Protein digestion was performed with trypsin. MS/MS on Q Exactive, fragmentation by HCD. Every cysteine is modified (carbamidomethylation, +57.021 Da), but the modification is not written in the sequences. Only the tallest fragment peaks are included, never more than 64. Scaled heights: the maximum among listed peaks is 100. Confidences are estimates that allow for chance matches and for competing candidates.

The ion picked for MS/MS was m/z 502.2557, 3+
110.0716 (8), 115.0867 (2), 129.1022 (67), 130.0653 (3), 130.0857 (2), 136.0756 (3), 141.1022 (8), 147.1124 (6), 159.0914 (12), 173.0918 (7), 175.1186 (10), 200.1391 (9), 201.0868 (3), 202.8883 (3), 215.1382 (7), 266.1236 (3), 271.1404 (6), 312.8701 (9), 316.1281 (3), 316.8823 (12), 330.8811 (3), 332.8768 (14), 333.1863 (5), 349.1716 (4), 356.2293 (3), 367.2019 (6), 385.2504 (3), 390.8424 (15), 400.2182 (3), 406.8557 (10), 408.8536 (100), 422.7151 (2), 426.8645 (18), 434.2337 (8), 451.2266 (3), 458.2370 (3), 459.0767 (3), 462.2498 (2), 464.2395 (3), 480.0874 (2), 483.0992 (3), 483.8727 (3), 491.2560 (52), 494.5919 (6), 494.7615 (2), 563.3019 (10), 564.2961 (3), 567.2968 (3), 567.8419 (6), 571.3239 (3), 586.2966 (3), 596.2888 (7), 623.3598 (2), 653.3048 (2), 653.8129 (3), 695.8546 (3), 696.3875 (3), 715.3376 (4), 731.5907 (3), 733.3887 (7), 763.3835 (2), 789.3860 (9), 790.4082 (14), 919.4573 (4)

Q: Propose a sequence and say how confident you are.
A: AKAEWEGK(+114.04)GTASR (0.99)

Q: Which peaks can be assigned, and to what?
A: 159.0914: imm W; 175.1186: y1; 200.1391: b2; 333.1863: y3; 349.1716: b6-H2O++; 367.2019: y6++; 400.2182: b4; 434.2337: y4; 451.2266: y8-H2O++; 458.2370: internal GK(+114.04)GT; 491.2560: y5; 586.2966: b5; 653.3048: y11++; 715.3376: b6; 733.3887: y6; 790.4082: y7; 919.4573: y8

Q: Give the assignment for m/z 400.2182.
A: The peak at m/z 400.2182 comes from b4, that is, the first 4 residues (AKAE), charge 1+.

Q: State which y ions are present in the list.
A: y1, y3, y4, y5, y6, y7, y8 and y11.